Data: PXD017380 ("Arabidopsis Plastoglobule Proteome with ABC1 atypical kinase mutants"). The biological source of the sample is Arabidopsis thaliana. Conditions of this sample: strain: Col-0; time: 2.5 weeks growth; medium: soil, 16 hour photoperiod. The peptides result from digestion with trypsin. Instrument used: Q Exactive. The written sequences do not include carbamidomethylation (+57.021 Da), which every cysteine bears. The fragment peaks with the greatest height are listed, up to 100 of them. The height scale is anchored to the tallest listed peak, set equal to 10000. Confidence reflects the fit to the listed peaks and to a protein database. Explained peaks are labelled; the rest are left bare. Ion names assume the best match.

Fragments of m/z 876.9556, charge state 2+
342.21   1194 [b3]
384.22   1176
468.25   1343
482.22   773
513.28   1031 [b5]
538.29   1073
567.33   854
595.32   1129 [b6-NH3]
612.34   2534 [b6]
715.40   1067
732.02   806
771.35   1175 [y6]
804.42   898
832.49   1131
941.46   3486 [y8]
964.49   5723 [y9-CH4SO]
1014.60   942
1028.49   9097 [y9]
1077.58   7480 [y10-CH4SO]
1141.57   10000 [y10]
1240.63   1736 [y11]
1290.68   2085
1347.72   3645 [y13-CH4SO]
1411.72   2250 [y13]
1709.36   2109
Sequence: DILGNVLSGLSM[Oxidation]QFSR
Estimated probability: 90%
Modified residues: oxidation on M12; Calculated mass: 1751.8876 Da; Precursor mass error: +5.1 ppm; Bond coverage: 6 of 15; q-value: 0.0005; Stretches of unproven order: D1-L3, G4-N5, G9-L10, S11-R16